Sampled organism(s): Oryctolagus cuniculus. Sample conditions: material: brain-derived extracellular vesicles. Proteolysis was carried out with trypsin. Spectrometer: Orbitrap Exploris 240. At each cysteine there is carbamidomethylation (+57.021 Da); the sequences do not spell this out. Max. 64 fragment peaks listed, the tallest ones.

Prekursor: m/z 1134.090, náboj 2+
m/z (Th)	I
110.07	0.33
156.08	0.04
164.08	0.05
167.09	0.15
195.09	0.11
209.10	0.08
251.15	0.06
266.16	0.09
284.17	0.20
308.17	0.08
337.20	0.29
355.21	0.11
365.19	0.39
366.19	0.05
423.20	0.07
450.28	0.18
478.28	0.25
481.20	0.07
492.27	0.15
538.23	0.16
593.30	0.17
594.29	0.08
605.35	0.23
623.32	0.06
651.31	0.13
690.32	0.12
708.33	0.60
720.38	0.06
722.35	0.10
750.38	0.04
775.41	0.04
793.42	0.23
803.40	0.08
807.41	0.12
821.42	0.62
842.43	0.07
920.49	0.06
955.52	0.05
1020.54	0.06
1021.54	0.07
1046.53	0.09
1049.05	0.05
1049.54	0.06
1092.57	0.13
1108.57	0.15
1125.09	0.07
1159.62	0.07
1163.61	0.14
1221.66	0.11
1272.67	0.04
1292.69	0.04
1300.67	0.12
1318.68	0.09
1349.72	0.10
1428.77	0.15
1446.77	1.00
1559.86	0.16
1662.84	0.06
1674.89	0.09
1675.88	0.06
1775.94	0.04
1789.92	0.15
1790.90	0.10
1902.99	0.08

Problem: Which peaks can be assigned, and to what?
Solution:
y2+: 284.17
y3+: 355.21
y4+: 492.27
y5+: 605.35
y6+: 720.38
y7+: 807.41
y8+: 920.49
y9+: 1021.54
y10+: 1108.57
y11+: 1221.66
y12+: 1292.69
y13+: 1349.72
y14+: 1446.77
y15+: 1559.86
y16+: 1674.89
y17+: 1789.92
y18+: 1902.99
y19++: 1020.54
y20++: 1049.05
b4+: 365.19
b5+: 478.28
b6+: 593.30
b7+: 708.33
b8+: 821.42
b11+: 1046.53
b12+: 1159.62
b17+: 1662.84
y2-H2O+: 266.16
y3-H2O+: 337.20
y14-H2O+: 1428.77
b7-H2O+: 690.32
b8-H2O+: 803.40
a5+: 450.28
a8+: 793.42
precursor-H2O++: 1125.09
internal-GH-CO: 167.09
internal-GH: 195.09
internal-HA: 209.10
internal-HL: 251.15
internal-GHL: 308.17
internal-GHLD: 423.20
internal-HLDD: 481.20
immonium H: 110.07

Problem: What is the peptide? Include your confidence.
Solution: AVGHLDDLPGALSTLSDLHAHK
Est. probability: 99%

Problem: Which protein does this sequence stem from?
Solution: Hemoglobin subunit alpha-1/2 (P01948), residues 70 to 91; number of other genes with the same peptide: 2.

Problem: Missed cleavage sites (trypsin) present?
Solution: None.